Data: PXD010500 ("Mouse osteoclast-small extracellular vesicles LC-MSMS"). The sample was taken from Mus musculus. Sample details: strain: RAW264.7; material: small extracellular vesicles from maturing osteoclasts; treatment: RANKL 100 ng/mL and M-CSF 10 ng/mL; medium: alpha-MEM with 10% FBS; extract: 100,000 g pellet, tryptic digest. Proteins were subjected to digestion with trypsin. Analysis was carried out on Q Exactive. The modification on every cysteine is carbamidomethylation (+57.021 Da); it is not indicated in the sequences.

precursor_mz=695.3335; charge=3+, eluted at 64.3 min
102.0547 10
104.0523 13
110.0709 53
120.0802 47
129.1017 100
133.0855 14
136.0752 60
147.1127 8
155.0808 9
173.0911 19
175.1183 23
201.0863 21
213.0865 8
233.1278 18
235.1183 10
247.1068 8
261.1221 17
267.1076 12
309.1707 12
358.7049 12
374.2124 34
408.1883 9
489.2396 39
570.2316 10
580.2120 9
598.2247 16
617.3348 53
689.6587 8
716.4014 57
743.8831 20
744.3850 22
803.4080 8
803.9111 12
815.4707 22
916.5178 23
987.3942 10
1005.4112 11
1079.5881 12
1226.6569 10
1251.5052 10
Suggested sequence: EAMEHPYFYTVVKDQAR, probability 0.99
Modified residues: none; Monoisotopic mass: 2082.9833 Da; Explained intensity: 83%; Bonds covered: 11 of 16; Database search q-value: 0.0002; Taxon: Mus musculus; Order not shown by the fragments: E1-A2, M3-H5, P6-Y7, Q15-A16
Peaks accounted for: 136.08 is Y immonium, 716.40 is y6+, 110.07 is H immonium, 617.33 is y5+, 120.08 is F immonium, 489.24 is y4+, 374.21 is y3+, 175.12 is y1+, 916.52 is y8+, 815.47 is y7+, 744.39 is y12++ M+1, 201.09 is b2+, 743.88 is y12++, 173.09 is a2+, 233.13 is internal PY-CO, 261.12 is internal PY, 598.22 is b5+, 104.05 is M immonium, 309.17 is y5++, 267.11 is internal EH, 803.91 is y13-H2O++ M+1, 358.70 is y6++, 1079.59 is y9+, 1005.41 is b8+, 102.05 is a1+, 235.12 is internal HP, 987.39 is b8-H2O+, 570.23 is a5+, 1251.51 is b10-H2O+, 1226.66 is y10+, 580.21 is b5-H2O+, 408.19 is internal PYF, 689.66 is prec-NH3+++, 803.41 is y13-H2O++